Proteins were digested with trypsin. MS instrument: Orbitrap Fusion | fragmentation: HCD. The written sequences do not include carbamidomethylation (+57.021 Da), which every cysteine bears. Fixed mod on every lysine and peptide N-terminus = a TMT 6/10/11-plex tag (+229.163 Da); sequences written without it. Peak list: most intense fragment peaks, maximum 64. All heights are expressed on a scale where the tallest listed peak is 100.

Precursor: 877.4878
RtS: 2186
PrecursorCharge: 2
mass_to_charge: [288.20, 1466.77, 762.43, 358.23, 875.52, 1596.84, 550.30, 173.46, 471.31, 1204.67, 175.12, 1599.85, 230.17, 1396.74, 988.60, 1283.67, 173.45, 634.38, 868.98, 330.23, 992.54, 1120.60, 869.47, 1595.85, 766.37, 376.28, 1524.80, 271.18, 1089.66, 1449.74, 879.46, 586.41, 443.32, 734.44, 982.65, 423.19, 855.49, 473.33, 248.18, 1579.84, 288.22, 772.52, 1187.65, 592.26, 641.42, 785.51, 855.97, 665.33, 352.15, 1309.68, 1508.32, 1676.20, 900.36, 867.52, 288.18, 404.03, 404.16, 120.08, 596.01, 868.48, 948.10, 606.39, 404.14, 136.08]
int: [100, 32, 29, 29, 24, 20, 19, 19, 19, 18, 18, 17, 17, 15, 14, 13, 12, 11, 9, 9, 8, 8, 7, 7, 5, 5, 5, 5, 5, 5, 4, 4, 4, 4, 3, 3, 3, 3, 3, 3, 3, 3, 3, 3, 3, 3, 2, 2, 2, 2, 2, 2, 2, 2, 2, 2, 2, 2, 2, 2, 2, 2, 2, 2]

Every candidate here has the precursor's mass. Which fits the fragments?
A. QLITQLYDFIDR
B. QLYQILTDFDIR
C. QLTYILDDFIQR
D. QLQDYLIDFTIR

The answer is B. The number of matched b and y ions is 10 for A, 19 for B, 6 for C and 8 for D.

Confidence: 99%
Matched peaks:
mz,ion
120.08,imm. F
136.08,imm. Y
175.12,y1
230.17,whole tag
271.18,y2-NH3
288.20,y2
330.23,a1
358.23,b1
443.32,a2
471.31,b2
550.30,y4
606.39,a3
634.38,b3
665.33,y5
734.44,a4
762.43,b4
766.37,y6
868.48,precursor-H2O++
875.52,b5
879.46,y7
988.60,b6
992.54,y8
1089.66,b7
1120.60,y9
1187.65,b8-NH3
1204.67,b8
1283.67,y10
1396.74,y11
1449.74,b10-NH3
1466.77,b10